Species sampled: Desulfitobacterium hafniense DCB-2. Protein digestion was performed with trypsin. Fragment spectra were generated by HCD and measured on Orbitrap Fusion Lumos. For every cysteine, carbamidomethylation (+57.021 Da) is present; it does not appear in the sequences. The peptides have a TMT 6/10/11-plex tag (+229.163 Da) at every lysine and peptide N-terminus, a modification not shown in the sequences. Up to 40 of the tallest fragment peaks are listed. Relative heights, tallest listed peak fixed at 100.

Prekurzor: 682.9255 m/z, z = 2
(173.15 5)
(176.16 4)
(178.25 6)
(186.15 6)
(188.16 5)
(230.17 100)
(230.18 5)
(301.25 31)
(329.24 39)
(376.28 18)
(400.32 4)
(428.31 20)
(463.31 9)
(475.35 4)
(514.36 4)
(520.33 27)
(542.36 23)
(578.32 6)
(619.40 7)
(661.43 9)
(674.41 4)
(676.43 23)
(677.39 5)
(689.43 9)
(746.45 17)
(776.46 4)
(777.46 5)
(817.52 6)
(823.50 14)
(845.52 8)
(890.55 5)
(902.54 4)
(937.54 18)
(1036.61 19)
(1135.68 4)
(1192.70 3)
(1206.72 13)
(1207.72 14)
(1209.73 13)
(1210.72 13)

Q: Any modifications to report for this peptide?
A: Modifications to report: none.

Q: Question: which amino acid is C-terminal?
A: Lysine (K)

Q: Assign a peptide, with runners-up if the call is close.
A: VVNFGVGSK - 99%

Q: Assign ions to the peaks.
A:
mz,ion
376.28,y1
463.31,y2
520.33,y3
619.40,y4
676.43,y5
823.50,y6
937.54,y7
1036.61,y8
329.24,b1
428.31,b2
542.36,b3
689.43,b4
746.45,b5
845.52,b6
902.54,b7
301.25,a1
400.32,a2
514.36,a3
661.43,a4
817.52,a6
674.41,parent-NH3++
230.17,whole tag

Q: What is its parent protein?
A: Nitrogen regulatory protein P-II (Dhaf_1144, B8G0Y8), residues 16 to 24.

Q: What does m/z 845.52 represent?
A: You are looking at b6 at m/z 845.52, which corresponds to the first 6 residues (VVNFGV), charge 1+.